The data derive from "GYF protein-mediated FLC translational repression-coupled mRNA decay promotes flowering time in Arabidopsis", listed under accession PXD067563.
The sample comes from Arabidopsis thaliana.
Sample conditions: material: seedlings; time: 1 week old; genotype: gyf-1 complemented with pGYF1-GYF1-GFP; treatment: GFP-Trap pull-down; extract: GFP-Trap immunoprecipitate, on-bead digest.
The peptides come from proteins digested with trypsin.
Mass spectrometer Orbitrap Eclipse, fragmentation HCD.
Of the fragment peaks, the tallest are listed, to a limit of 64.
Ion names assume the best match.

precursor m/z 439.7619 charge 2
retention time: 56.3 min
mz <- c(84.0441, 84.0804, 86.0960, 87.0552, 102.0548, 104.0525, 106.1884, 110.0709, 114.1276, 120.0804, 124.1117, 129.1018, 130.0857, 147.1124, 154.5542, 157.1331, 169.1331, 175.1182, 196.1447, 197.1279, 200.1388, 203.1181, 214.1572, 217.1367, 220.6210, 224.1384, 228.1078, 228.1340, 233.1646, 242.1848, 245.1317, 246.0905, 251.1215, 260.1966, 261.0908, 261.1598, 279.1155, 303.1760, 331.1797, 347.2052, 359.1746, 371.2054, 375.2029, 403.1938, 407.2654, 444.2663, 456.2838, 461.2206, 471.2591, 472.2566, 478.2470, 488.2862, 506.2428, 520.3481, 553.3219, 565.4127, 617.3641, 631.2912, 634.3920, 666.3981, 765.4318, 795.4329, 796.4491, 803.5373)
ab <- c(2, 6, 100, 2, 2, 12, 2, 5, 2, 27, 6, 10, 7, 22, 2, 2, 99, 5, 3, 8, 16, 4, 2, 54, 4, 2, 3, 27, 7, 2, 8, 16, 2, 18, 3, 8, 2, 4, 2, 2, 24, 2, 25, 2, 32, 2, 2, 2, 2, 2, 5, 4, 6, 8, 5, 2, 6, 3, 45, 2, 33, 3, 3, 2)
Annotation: 86.0960 imm. L/I; 217.1367 ML-28 internal; 765.4318 y(6); 407.2654 y(3); 228.1340 b(2); 120.0804 imm. F; 359.1746 b(3); 147.1124 y(1); 260.1966 y(2); 200.1388 a(2); 246.0905 NM internal; 104.0525 imm. M; 129.1018 y(1)-18; 261.1598 LF internal; 245.1317 ML internal; 520.3481 y(4); 233.1646 LF-28 internal; 130.0857 y(1)-17; 506.2428 NMLF internal; 84.0804 imm. K-17; 472.2566 b(4); 87.0552 imm. N; 242.1848 y(2)-18; 331.1797 a(3); 444.2663 a(4)
Top hit: INMLFIK
How sure: 99%
Mods: none; Chemical formula: C42H71N9O9S; Theoretical neutral mass: 877.5095 Da; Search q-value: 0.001; Species: Arabidopsis thaliana; Residues the ladder does not order: none